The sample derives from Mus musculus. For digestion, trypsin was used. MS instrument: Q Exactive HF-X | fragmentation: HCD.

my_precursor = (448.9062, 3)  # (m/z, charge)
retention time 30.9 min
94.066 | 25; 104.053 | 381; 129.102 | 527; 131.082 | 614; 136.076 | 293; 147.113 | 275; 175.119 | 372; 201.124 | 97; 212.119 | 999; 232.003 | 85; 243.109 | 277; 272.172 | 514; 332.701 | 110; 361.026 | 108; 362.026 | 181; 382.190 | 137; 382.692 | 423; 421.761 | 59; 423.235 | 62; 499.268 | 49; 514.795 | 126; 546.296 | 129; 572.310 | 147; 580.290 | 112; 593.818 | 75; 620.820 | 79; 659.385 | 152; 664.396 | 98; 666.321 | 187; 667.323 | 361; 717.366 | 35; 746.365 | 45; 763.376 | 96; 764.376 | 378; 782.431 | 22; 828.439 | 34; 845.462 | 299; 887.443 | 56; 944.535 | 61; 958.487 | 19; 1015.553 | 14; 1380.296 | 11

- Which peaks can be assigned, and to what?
  147.11 y1 | 546.30 y4 | 659.39 y5 | 845.46 y6 | 423.24 y6^2+ | 944.54 y7 | 1015.55 y8 | 593.82 y10^2+ | 129.10 y1-18 | 828.44 y6-17 | 620.82 y11-17^2+ | 131.08 a2 | 243.11 AGN internal

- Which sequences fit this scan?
    SAGNAVWLNREK (prob. 99%)

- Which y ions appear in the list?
  y1, y4, y5, y6, y7, y8 and y10.

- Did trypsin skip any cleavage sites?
  Yes; the enzyme missed 1, after R10.